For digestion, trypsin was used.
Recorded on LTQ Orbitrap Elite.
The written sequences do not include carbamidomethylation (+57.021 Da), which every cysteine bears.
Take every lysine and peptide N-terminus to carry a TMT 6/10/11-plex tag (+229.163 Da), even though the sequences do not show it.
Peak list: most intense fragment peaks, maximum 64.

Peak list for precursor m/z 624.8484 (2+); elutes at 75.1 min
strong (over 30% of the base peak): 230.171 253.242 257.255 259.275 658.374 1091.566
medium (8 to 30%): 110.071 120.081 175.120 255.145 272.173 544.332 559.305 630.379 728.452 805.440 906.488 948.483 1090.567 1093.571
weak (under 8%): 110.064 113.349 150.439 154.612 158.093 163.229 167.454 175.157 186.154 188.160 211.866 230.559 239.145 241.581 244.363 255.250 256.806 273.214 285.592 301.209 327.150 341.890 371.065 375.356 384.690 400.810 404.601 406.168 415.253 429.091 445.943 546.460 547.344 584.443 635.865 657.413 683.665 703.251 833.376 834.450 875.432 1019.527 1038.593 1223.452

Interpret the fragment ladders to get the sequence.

Converting the precursor at m/z 624.8484 (2+) to neutral mass gives 1247.682 Da.

We read the y series from the C-terminus, starting from water plus a proton (19.018):
y1 175.120: +156.102 = R
y2 272.173: +97.053 = P
y(n) 834.450: +562.277 = an unassigned stretch
y(n) 948.483: +114.033 = N
From the final y ion to the whole peptide (MH+): 300.21 = A with the terminal +229.16

The b series is read from the N-terminus and starts from a proton (1.007):
b1 301.209: +300.202 = A with the terminal +229.16
b2 415.253: +114.044 = N
b4 559.305: +144.052 = possibly G + S
b5 658.374: +99.069 = V
b6 805.440: +147.066 = F
b7 906.488: +101.048 = T
What is left from the last b ion to MH+ less water: 324.19 = an unassigned stretch

Given the precursor mass, the b ion at 906.488 and the y ion at 272.173 break bonds that are 71.04 apart: A

Combined: AN[gap 144.052]VFTAPR. These steps give only the mass of each gap.

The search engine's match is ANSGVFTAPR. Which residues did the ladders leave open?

The gap of 144.052 is SG, calculated 144.053.
The whole peptide comes to 1247.683 Da, against 1247.682 measured.

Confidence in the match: 99%
Marked peaks:
m/z 120.081: F immonium
m/z 158.093: y1-NH3
m/z 175.120: y1
m/z 230.171: whole tag
m/z 255.145: y2-NH3
m/z 272.173: y2
m/z 273.214: a1
m/z 301.209: b1
m/z 415.253: b2
m/z 559.305: b4
m/z 630.379: a5
m/z 658.374: b5
m/z 805.440: b6
m/z 834.450: y8
m/z 906.488: b7
m/z 948.483: y9